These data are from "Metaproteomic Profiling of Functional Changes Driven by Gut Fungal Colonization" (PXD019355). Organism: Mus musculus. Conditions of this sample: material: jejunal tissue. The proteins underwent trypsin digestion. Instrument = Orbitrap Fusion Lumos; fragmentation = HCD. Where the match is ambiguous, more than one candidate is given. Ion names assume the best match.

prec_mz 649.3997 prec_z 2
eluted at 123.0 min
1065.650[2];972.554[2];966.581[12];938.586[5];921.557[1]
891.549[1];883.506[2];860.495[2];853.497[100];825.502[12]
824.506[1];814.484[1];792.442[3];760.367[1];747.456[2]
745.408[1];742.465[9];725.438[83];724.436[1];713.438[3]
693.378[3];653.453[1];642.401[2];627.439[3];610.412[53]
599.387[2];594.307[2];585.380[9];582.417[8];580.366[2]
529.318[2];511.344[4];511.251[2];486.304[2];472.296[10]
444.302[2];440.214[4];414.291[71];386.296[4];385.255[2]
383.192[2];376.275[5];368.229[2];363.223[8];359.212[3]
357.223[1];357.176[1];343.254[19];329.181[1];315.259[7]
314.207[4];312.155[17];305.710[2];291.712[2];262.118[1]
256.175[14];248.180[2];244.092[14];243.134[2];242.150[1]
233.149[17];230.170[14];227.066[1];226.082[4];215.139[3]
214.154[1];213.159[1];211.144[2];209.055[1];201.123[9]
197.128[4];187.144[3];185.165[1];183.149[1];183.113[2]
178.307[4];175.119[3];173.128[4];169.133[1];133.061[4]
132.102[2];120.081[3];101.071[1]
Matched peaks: 132.10 -> y_1; 233.15 -> y_2; 343.25 -> b_1; 414.29 -> b_2; 511.34 -> b_3; 610.41 -> b_4; 725.44 -> b_5; 853.50 -> b_6; 966.58 -> b_7; 1065.65 -> b_8; 215.14 -> y_2-H2O; 314.21 -> y_3-H2O; 315.26 -> a_1; 386.30 -> a_2; 582.42 -> a_4; 825.50 -> a_6; 938.59 -> a_7; 169.13 -> int(PV-CO); 173.13 -> int(VT-CO); 183.11 -> int(VT-H2O); 185.17 -> int(IV-CO); 197.13 -> int(PV); 201.12 -> int(VT); 213.16 -> int(IV); 214.15 -> int(QI-CO); 242.15 -> int(QI); 244.09 -> int(DQ); 312.16 -> int(PVD); 357.18 -> int(DQI); 383.19 -> int(APVD); 440.21 -> int(PVDQ); 101.07 -> immonium Q; 230.17 -> cleaved tag
Sequences that fit:
1) (tmt)-IAPVDQIVTL, probability 99%
Molecular formula: C57[13C]4H105N12[15N]O17 | Error: -0.6 ppm | Matched intensity: 77% | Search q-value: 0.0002 | Termini: one end was not made by the enzyme | Order not shown by the fragments: none